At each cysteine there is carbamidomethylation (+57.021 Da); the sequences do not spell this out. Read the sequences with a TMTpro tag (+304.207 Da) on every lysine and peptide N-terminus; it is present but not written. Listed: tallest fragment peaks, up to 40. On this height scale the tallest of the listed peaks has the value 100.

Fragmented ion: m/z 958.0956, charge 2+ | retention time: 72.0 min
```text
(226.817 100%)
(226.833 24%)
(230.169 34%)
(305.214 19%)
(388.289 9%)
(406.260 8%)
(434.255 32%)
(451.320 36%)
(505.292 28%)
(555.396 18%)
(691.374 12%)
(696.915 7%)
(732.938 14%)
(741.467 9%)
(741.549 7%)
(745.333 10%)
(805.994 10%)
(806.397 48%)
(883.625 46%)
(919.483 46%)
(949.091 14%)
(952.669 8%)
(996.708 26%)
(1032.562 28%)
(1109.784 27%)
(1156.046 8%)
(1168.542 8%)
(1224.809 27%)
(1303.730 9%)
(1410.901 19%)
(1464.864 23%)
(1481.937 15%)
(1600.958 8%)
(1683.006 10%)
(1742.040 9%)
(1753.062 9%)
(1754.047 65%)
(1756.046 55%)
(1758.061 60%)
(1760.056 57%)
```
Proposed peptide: EAWDIIKK, 0.99
PTMs: only the fixed ones; Chemical formula: C71[13C]21H150N14[15N]6O22; Calculated mass: 1914.1760 Da; Mass error: +0.3 ppm; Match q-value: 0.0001; From protein: Acyl-coenzyme A dehydrogenase (Bd2174, Q6ML47); Residues: 165-172; Neutral mass: 1914.177 Da; Stretches of unproven order: none
Ion assignments: y1 +K = 451.320 | y2 +K = 883.625 | y3 +I = 996.708 | y4 +I = 1109.784 | y4(2+) = 555.396 | y5 +D = 1224.809 | y6 +W = 1410.901 | y7 +A = 1481.937 | y7(2+) = 741.467 | b1 +E = 434.255 | b2 +A = 505.292 | b3 +W = 691.374 | b4 +D = 806.397 | b5 +I = 919.483 | b6 +I = 1032.562 | b7 +K = 1464.864 | b7(2+) = 732.938 | a1 = 406.260 | p-H2O(2+) = 949.091 | tag ion = 305.214

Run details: Sample species: Bdellovibrio bacteriovorus HD100. Recorded for this sample: strain: HD100 and K-12 MG1655; material: cell pellet; genotype: wild type; medium: Ca/HEPES buffer. The protein sample was treated with trypsin for digestion. Source instrument: Orbitrap Fusion Lumos.